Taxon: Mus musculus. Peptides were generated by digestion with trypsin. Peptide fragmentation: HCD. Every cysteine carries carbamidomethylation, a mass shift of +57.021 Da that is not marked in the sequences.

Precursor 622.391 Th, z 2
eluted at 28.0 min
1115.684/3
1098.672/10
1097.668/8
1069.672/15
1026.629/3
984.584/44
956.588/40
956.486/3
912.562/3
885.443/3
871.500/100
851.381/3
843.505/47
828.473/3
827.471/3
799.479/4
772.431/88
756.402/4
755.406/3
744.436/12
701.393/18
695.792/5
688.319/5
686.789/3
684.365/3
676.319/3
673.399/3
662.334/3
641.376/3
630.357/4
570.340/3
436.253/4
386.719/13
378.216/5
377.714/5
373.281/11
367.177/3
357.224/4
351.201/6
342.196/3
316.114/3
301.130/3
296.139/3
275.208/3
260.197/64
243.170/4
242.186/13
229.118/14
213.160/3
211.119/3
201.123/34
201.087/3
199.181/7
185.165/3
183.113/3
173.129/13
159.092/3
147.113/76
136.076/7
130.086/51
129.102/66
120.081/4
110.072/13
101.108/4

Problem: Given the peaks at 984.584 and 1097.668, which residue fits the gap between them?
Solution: Observed 113.084, residue mass 113.084, matched to leucine or isoleucine (L/I).

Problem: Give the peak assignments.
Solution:
| m/z | ion |
|---|---|
| 101.108 | immonium K |
| 129.102 | y1-18 |
| 130.086 | y1-17 |
| 147.113 | y1 |
| 173.129 | a2 |
| 183.113 | b2-18 |
| 185.165 | internal VI-28 |
| 201.123 | b2 |
| 213.160 | internal VI |
| 242.186 | y2-18 |
| 243.170 | y2-17 |
| 260.197 | y2 |
| 342.196 | b7-18^2 |
| 351.201 | b7^2 |
| 357.224 | b3 |
| 373.281 | y3 |
| 377.714 | b8-18^2 |
| 386.719 | b8^2 |
| 436.253 | b9^2 |
| 630.357 | b6 |
| 673.399 | a7 |
| 684.365 | b7-17 |
| 701.393 | b7 |
| 744.436 | a8 |
| 755.406 | b8-17 |
| 772.431 | b8 |
| 843.505 | a9 |
| 871.500 | b9 |
| 956.588 | a10 |
| 984.584 | b10 |
| 1026.629 | y10-17 |
| 1069.672 | a11 |
| 1097.668 | b11 |
| 1098.672 | b11 13C |

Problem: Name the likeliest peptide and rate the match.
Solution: TVRTTAAAVILK, probability 0.99

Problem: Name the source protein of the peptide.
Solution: Microsomal triglyceride transfer protein large subunit (Mttp, O08601), residues 538 to 549.

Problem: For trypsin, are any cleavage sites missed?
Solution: 1 (after R3).

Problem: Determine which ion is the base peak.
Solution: At m/z 871.500 the ion is b9, which denotes the first 9 residues (TVRTTAAAV), charge 1+.